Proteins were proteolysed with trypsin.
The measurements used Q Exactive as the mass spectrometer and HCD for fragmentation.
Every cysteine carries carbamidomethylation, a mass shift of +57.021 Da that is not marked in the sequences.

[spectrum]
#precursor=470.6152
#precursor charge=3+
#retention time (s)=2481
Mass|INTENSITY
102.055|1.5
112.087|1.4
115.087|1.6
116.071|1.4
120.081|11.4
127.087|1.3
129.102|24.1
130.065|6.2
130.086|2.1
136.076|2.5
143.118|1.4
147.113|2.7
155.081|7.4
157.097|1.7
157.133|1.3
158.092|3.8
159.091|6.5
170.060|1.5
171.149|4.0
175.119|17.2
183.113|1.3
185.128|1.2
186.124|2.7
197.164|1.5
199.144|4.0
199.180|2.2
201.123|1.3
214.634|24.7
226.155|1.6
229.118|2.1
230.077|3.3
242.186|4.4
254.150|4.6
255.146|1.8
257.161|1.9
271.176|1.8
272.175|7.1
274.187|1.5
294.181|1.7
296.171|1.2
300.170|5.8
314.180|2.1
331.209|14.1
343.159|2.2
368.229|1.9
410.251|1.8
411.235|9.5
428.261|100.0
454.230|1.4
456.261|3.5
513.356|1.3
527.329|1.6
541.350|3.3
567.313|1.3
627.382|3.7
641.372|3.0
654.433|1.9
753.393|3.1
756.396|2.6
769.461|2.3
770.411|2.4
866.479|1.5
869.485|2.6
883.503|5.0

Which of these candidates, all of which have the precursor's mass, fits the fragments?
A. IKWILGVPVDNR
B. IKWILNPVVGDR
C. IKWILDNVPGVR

Best fit: C

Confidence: 99%
Fragment ions: 175.119 [y1+] | 274.187 [y2+] | 331.209 [y3+] | 527.329 [y5+] | 641.372 [y6+] | 756.396 [y7+] | 869.485 [y8+] | 242.186 [b2+] | 428.261 [b3+] | 214.634 [b3++] | 541.350 [b4+] | 271.176 [b4++] | 654.433 [b5+] | 769.461 [b6+] | 883.503 [b7+] | 158.092 [y1-NH3+] | 257.161 [y2-NH3+] | 314.180 [y3-NH3+] | 410.251 [b3-H2O+] | 411.235 [b3-NH3+] | 866.479 [b7-NH3+] | 513.356 [a4+] | 127.087 [int PG-CO] | 129.102 [int GV-CO] | 155.081 [int PG] | 157.097 [int GV] | 201.123 [int LD-CO] | 229.118 [int LD] | 230.077 [int DN] | 254.150 [int VPG] | 272.175 [int WI-CO] | 300.170 [int WI] | 343.159 [int LDN] | 112.087 [immonium R-NH3] | 159.091 [immonium W]